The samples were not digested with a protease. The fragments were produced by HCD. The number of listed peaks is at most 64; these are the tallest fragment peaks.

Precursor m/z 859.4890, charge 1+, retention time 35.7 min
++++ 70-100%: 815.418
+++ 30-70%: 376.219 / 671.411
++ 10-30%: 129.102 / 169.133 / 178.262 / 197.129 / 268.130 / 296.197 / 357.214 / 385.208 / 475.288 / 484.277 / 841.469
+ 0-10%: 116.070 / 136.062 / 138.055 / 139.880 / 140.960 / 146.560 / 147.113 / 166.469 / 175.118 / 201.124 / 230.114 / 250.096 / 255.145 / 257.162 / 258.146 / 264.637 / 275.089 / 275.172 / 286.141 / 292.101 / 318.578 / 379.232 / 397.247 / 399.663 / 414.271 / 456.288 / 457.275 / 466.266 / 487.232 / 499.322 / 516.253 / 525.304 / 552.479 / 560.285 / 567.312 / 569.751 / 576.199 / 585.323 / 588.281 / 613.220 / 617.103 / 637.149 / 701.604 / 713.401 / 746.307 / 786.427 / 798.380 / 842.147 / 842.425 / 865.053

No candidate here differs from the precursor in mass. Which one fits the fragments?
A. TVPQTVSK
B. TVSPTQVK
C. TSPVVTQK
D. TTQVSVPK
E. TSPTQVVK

Best fit: C
Matches among the b and y ions: 2 for A, 4 for B, 9 for C, 1 for D and 3 for E.

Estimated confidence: confident, 99%
Assigned peaks: 129.102: y1-H2O | 147.113: y1 | 257.162: y2-H2O | 258.146: a3 | 275.172: y2 | 286.141: b3 | 296.197: internal PVV | 357.214: a4 | 376.219: y3 | 385.208: b4 | 397.247: internal PVVT | 457.275: y4-H2O | 466.266: b5-H2O | 475.288: y4 | 484.277: b5 | 525.304: internal PVVTQ | 567.312: b6-H2O | 585.323: b6 | 671.411: y6 | 841.469: p-H2O